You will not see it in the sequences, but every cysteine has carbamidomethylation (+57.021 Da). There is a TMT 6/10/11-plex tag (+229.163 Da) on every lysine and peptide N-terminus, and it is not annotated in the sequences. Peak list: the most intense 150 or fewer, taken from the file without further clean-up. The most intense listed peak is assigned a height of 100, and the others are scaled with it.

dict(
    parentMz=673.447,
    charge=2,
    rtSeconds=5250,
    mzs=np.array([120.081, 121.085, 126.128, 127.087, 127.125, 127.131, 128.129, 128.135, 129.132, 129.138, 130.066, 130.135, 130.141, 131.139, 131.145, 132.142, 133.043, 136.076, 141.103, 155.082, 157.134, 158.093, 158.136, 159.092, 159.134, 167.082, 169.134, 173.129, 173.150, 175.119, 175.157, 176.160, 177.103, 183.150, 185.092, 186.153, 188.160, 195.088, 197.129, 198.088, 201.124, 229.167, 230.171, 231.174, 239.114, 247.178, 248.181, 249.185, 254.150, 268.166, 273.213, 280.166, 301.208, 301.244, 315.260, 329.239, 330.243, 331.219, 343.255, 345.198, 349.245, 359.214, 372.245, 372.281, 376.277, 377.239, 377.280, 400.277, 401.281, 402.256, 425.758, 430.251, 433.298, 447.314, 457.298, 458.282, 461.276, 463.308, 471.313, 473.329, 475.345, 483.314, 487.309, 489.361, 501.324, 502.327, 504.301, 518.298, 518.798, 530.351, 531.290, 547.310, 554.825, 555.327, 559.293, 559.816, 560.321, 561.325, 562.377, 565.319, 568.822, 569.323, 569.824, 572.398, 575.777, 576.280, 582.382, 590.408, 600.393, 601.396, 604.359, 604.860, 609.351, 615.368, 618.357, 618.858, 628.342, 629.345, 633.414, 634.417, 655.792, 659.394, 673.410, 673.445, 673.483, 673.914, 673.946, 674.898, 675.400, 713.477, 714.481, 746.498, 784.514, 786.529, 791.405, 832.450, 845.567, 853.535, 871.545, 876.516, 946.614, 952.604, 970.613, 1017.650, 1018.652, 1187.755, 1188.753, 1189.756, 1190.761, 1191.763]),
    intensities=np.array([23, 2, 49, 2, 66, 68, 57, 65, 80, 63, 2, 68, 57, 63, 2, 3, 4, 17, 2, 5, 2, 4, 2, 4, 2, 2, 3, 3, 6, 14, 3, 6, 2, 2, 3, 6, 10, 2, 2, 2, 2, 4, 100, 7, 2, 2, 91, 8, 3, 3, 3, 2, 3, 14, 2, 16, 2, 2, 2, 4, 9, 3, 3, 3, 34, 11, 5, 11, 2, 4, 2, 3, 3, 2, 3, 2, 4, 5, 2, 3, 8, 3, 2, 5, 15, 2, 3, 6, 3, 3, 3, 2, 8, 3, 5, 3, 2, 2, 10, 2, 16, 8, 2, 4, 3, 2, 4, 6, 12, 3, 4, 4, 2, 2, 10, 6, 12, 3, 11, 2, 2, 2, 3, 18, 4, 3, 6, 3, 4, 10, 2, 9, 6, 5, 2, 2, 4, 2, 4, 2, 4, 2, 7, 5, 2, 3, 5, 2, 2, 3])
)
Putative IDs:
* VATVLASVK | 99%
Modified residues: only the fixed ones
Chemical formula: C56[13C]8H114N12[15N]2O16
Calculated mass: 1344.8746 Da
Share of listed intensity explained: 66%
Bond coverage: 8 of 8
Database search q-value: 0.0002
Species: Mus musculus
Marked peaks: reporter ion 126.128; reporter ion 127.125; reporter ion 127.131; reporter ion 128.129; reporter ion 128.135; reporter ion 129.132; reporter ion 129.138; reporter ion 130.135; reporter ion 130.141; reporter ion 131.139; reporter ion 131.145; reporter ion+i 132.142; whole tag 230.171; whole tag+i 231.174; a1 301.244; b1 329.239; b1+i 330.243; a2 372.281; y1 376.277; y1+i 377.280; b2 400.277; b2+i 401.281; a3 473.329; y2 475.345; b3-H2O 483.314; b3 501.324; b3+i 502.327; y3 562.377; a4 572.398; b4-H2O 582.382; b4 600.393; b4+i 601.396; y4 633.414; y4+i 634.417; parent^2 673.445; parent^2+i 673.946; b5 713.477; b5+i 714.481; y5 746.498; b6 784.514; y6 845.567; b7-H2O 853.535; b7 871.545; y7 946.614; b8-H2O 952.604; b8 970.613; y8 1017.650; y8+i 1018.652

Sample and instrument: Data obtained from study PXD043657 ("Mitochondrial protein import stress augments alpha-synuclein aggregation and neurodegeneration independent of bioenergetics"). Origin (species): Mus musculus. Proteins were proteolysed with trypsin. MS used: Orbitrap Fusion Lumos.